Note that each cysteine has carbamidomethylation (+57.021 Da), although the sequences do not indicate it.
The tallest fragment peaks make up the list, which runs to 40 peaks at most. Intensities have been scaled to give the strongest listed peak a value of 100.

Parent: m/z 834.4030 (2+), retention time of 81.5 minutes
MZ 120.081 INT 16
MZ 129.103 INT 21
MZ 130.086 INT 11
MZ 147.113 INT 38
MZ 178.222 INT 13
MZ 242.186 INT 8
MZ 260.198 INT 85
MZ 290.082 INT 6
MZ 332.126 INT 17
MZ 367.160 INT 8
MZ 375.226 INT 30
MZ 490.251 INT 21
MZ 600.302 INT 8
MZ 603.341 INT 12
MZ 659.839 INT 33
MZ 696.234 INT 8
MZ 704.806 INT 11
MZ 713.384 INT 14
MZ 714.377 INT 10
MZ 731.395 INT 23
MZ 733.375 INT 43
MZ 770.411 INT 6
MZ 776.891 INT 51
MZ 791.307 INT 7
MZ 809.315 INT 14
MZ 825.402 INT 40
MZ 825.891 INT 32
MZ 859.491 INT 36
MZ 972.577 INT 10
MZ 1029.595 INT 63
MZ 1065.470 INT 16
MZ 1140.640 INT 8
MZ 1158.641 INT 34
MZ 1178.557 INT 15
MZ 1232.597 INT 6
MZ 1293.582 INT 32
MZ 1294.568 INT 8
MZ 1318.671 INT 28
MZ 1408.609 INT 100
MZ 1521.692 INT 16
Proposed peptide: DSFCEGLKQLDDLK [firm]
Mods: only the fixed ones
Monoisotopic mass: 1666.7872 Da
Mass error: +2.5 ppm
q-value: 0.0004
Protein match: Hemoglobin fetal subunit beta (P02081)
Protein positions: 68-81
Species: Bos taurus
Cleavage: one end was not made by the enzyme
Ions assigned:
120.081 → Imm-F
129.103 → y_1-H2O
130.086 → y_1-NH3
147.113 → y_1
242.186 → y_2-H2O
260.198 → y_2
290.082 → internal CE
332.126 → b_3-H2O
375.226 → y_3
490.251 → y_4
603.341 → y_5
659.839 → y_11^2
696.234 → b_6
704.806 → b_12^2
713.384 → y_6-H2O
714.377 → y_6-NH3
731.395 → y_6
733.375 → y_12^2
776.891 → y_13^2
791.307 → b_7-H2O
809.315 → b_7
825.402 → precursor-H2O^2
825.891 → precursor-NH3^2
859.491 → y_7
972.577 → y_8
1029.595 → y_9
1065.470 → b_9
1140.640 → y_10-H2O
1158.641 → y_10
1178.557 → b_10
1293.582 → b_11
1318.671 → y_11
1408.609 → b_12
1521.692 → b_13

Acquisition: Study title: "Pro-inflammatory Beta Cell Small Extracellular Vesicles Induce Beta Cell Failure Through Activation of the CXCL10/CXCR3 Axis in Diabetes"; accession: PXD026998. The sample was obtained from Mus musculus. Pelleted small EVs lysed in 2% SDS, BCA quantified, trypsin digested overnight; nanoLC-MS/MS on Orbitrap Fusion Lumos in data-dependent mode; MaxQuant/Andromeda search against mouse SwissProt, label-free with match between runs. Recorded for this sample: strain: MIN6; material: small extracellular vesicles from beta cells; treatment: pro-inflammatory cytokines. Proteins were cut into peptides with trypsin. Mass spectrometer Orbitrap Fusion Lumos, fragmentation HCD.